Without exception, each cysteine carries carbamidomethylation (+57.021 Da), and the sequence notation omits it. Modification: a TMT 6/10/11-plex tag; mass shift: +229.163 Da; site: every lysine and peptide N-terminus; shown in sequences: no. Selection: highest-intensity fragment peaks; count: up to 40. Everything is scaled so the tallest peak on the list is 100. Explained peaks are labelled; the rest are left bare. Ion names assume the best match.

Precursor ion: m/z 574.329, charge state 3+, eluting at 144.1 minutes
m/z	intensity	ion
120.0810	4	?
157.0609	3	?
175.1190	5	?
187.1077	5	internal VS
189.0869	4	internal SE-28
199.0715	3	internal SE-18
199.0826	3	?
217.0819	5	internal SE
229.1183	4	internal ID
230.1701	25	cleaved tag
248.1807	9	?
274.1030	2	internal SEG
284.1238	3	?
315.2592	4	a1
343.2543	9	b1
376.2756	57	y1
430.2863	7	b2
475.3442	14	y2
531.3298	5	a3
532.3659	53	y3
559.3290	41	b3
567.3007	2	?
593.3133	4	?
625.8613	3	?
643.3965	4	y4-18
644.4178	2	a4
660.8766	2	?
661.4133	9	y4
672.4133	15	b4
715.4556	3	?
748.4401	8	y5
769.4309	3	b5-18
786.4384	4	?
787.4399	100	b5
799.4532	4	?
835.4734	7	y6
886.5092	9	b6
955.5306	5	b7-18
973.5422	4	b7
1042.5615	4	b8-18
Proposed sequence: LSEIDVSSEGVK
Est. probability: 0.99
Alternative assignments: none close
Modifications: only the fixed ones | Calculated monoisotopic mass: 1719.9660 Da | Source protein: EF-hand domain-containing protein D2 (EFHD2, Q96C19) | Position in protein: 177-188

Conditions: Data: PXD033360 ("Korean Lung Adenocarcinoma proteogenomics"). Sample from Homo sapiens. Experimental condition: material: lung tissue; clinical group: never-smoker lung adenocarcinoma without EGFR or ALK alteration; extract: tryptic peptides, high-pH reversed-phase fraction, global proteome; fraction: 9. Protein digestion was performed with trypsin. Spectra were acquired by HCD fragmentation; the instrument was Q Exactive.